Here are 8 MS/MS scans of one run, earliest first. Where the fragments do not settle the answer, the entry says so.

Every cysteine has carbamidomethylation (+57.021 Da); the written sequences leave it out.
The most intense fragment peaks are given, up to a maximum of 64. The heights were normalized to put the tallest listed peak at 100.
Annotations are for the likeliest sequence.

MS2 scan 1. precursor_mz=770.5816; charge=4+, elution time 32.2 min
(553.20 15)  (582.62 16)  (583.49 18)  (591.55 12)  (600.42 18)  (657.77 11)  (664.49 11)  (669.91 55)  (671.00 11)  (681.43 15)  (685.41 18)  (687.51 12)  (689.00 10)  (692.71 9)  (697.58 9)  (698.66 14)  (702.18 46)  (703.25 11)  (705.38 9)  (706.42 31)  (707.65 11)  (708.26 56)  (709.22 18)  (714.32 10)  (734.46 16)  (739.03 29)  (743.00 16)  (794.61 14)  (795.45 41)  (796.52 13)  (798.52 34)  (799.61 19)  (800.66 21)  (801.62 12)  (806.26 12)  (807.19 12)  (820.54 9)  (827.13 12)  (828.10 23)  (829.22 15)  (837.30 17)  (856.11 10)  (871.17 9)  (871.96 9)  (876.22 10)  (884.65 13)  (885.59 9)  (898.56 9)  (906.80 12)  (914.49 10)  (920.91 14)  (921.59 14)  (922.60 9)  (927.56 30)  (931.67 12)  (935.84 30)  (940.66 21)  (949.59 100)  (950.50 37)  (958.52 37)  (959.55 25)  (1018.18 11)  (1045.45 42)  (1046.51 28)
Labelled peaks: none
Possible identities: unassigned

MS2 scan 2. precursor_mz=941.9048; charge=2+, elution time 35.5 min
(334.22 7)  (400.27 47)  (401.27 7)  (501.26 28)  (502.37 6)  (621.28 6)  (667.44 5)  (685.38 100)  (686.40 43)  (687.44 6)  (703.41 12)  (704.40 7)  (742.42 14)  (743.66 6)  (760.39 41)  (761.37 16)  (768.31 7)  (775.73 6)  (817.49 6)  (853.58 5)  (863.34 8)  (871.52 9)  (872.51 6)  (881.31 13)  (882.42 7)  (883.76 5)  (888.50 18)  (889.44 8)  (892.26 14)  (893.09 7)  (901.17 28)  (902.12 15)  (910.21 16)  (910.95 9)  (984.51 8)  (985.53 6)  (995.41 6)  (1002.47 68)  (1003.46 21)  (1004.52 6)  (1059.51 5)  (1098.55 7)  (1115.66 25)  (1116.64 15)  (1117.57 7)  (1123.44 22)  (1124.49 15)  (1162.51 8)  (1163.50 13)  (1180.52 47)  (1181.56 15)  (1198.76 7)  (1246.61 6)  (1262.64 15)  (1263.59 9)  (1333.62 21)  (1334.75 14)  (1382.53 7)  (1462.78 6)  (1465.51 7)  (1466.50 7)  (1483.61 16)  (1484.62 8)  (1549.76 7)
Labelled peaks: {"y3": 400.27, "y4": 501.26, "y5": 703.41, "y6": 760.39, "y7": 888.50, "y8": 1002.47, "y9": 1115.66, "b7": 768.31, "b8": 881.31, "b9": 995.41, "b10": 1123.44, "b11": 1180.52, "b12": 1382.53, "b13": 1483.61, "y5-H2O": 685.38, "y6-H2O": 742.42, "y7-NH3": 871.52, "y8-H2O": 984.51, "y9-NH3": 1098.55, "b8-H2O": 863.34, "b11-H2O": 1162.51, "b11-NH3": 1163.50, "b13-H2O": 1465.51, "y3 isotope": 401.27, "y4 isotope": 502.37, "y5-H2O isotope": 686.40, "y5 isotope": 704.40, "y6 isotope": 761.37, "y7-NH3 isotope": 872.51, "b8 isotope": 882.42, "y7 isotope": 889.44, "y8 isotope": 1003.46, "y9 isotope": 1116.64, "b10 isotope": 1124.49, "b11 isotope": 1181.56, "b13 isotope": 1484.62}
Possible identities:
* MDASEAM[+31.9898]INQGW[+15.9949]TPQR (confidence 90%)
Bond coverage: 7 of 15
Order not fixed by the main ion series: M1-M7, P14-R16

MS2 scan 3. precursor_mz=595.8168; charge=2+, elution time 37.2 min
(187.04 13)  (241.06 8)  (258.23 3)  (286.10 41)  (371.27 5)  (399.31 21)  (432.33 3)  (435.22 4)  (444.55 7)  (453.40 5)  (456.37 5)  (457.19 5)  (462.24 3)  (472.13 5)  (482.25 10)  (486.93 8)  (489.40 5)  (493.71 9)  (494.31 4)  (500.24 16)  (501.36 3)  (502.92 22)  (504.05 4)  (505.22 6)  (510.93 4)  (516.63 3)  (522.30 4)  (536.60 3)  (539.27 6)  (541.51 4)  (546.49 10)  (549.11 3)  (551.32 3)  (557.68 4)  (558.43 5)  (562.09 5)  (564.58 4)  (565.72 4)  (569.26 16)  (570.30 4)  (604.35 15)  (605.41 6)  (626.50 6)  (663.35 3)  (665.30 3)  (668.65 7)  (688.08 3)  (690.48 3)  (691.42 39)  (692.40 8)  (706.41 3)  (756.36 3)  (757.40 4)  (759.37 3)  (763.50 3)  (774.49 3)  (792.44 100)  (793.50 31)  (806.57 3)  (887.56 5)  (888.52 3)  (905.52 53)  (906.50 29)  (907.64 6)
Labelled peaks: {"y4": 432.33, "y5": 489.40, "y6": 604.35, "y7": 691.42, "y8": 792.44, "y9": 905.52, "y10 2+": 502.92, "b2": 187.04, "b3": 286.10, "b4": 399.31, "b5": 500.24, "b8": 759.37, "y8-H2O": 774.49, "y9-H2O": 887.56, "b5-H2O": 482.25, "b6-H2O": 569.26, "a3": 258.23, "a4": 371.27, "b5 isotope": 501.36, "b6-H2O isotope": 570.30, "y6 isotope": 605.41, "y7 isotope": 692.40, "y8 isotope": 793.50, "y9 isotope": 906.50}
Possible identities:
* DAVITSN[+0.9840]GTLAK (confidence 98%)
Bond coverage: 7 of 11
Order not fixed by the main ion series: D1-A2, T9-K12

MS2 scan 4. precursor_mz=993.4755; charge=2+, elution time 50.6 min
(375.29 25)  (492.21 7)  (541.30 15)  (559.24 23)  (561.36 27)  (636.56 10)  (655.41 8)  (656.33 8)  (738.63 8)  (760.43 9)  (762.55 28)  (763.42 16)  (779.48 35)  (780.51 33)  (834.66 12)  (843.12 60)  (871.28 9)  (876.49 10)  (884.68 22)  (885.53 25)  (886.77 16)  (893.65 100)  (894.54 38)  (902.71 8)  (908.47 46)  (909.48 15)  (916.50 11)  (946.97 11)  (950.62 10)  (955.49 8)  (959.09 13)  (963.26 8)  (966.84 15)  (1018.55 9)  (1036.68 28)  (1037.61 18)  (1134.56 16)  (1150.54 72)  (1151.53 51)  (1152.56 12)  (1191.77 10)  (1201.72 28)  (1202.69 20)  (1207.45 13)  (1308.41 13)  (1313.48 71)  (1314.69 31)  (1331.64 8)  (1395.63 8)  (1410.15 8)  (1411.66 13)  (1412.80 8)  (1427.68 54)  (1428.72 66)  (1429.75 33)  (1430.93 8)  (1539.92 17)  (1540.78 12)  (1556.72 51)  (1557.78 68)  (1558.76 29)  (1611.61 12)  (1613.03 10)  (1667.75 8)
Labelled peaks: {"y3": 375.29, "y4": 561.36, "y5": 779.48, "y6": 908.47, "y7": 1036.68, "y8": 1150.54, "y9": 1313.48, "y10": 1427.68, "y11": 1556.72, "y12 2+": 843.12, "y13 2+": 893.65, "b5": 559.24, "b12": 1611.61, "y7-H2O": 1018.55, "y12-NH3": 1667.75, "b5-H2O": 541.30, "b6-H2O": 655.41, "b6-NH3": 656.33, "y6 isotope": 909.48, "y7 isotope": 1037.61, "y8 isotope": 1151.53}
Possible identities:
* SITKENYNQEW[+31.9898]WSLR (confidence 80%)
* SITKENYNQEWW[+31.9898]SLR (confidence 5%)
The peaks do not settle the modification site.

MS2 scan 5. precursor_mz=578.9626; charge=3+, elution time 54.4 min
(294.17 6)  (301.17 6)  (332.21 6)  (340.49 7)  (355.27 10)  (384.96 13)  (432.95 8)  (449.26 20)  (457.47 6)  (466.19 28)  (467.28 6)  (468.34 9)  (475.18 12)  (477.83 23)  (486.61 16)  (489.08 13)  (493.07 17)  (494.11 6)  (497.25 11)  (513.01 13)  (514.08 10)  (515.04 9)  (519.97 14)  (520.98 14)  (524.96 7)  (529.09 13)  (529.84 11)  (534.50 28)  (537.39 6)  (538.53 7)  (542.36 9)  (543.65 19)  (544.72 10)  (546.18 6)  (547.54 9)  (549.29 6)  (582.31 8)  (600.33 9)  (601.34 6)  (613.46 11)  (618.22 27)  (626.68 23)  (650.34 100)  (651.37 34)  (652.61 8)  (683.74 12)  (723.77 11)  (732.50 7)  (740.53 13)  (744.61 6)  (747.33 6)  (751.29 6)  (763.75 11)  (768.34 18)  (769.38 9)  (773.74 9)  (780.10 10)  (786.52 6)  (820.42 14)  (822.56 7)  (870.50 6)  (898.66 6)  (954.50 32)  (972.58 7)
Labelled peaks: none
Possible identities: unknown

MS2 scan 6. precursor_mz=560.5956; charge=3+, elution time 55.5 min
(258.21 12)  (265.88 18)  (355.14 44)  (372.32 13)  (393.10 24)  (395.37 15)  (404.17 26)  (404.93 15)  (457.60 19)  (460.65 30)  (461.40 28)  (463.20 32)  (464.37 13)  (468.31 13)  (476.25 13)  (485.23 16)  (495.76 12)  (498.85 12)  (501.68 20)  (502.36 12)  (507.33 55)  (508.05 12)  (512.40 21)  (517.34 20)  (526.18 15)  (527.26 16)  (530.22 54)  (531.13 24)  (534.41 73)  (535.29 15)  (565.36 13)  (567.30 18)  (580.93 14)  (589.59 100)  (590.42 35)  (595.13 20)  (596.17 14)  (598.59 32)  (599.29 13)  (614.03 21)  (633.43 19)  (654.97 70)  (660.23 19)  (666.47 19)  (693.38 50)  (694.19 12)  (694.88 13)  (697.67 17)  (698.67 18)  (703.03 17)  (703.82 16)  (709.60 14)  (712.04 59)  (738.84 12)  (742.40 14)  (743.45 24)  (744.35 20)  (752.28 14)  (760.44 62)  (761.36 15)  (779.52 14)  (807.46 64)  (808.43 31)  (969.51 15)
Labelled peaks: {"y2": 393.10, "y3": 530.22, "y3 2+": 265.88, "y4": 693.38, "y5": 807.46, "y6 2+": 460.65, "y7 2+": 534.41, "y8 2+": 598.59, "y9 2+": 654.97, "y10 2+": 712.04, "y11 3+": 507.33, "b2": 258.21, "b4": 485.23, "b6 or y11 2+": 760.44, "y3 isotope": 531.13, "y4 isotope": 694.19, "y5 isotope": 808.43}
Possible identities:
* CPNLQFINYHW[+31.9898]R (confidence 85%)
Bond coverage: 10 of 11
Order not fixed by the main ion series: W11-R12

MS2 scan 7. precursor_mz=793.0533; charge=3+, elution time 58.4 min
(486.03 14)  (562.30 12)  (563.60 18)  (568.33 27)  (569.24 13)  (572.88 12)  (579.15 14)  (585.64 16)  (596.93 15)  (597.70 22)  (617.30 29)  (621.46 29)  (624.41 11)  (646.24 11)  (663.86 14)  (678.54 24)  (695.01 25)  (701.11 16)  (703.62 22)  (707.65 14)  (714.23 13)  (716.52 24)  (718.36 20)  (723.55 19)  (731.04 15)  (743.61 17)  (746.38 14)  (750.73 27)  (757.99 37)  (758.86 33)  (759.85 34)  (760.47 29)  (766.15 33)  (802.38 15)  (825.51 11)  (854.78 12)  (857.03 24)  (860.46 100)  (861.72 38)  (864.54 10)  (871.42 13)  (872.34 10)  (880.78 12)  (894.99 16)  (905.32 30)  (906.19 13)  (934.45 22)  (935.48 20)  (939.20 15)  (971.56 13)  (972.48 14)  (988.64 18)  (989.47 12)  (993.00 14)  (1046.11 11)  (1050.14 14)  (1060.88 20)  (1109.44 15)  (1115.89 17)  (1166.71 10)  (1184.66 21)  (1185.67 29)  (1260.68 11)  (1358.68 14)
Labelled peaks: {"y5": 617.30, "y8": 860.46, "y9": 989.47, "y16 2+": 857.03, "y17 2+": 905.32, "b5": 568.33, "b9": 934.45, "b11": 1184.66, "b12 2+": 621.46, "b13 2+": 695.01, "y9-NH3": 972.48, "b5 isotope": 569.24}
Possible identities:
* VLAHFPPGDSYGM[+15.9949]Q[+0.9840]GSVEEVLK (confidence 60%)
* VLAHFPPGDSYGM[+15.9949]QGSVEEVLK via the M+1 peak (confidence 30%)
Deamidation and a 13C precursor both add about 1 Da.

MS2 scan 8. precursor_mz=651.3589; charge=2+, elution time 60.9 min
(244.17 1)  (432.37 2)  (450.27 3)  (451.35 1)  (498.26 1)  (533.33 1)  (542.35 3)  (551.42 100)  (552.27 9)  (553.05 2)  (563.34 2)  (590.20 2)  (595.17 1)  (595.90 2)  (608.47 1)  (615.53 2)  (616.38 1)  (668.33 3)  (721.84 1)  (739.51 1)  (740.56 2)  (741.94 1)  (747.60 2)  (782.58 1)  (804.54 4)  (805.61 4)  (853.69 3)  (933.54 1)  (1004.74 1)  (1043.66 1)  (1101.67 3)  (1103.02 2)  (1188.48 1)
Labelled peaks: {"y3": 450.27, "y4": 563.34, "y6": 747.60, "y7": 804.54, "y10": 1101.67, "y10 2+": 551.42, "b7": 668.33, "b8": 739.51, "y10-H2O 2+": 542.35}
Possible identities:
* ISPAEGIALW[+15.9949]TK (confidence 75%)

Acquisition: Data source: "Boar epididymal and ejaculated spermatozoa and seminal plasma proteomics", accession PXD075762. This one is from Sus scrofa domesticus. Sample conditions: strain: Pietrain; material: ejaculated spermatozoa; health: mature fertile; fraction: gel band 3; extract: SDS extraction, SDS-PAGE in-gel tryptic digest. Proteolytic enzyme: trypsin. Fragmentation: CID; instrument: LTQ Orbitrap Velos. Expect fragment mass errors of up to 0.5 m/z.